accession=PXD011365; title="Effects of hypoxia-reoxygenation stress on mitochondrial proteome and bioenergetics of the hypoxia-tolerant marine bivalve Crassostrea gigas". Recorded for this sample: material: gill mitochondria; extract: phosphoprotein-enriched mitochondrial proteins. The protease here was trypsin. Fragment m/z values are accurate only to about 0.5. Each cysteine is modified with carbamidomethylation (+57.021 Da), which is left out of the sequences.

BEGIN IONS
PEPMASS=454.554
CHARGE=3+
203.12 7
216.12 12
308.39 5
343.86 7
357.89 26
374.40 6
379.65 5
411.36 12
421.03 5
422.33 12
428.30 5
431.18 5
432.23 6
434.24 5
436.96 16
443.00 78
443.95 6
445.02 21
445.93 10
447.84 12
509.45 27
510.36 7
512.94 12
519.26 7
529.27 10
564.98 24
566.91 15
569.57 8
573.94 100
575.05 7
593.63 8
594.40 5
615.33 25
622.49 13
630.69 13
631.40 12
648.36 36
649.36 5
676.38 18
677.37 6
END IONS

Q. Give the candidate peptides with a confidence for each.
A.
  TNEDGSFTVVHR (99%)

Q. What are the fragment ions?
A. b2 = 216.12, y6²⁺ = 379.65, y3 = 411.36, y8-H2O²⁺ or b4-NH3 = 443.00, y9²⁺ = 509.45, y10²⁺ = 573.94, y11²⁺ = 630.69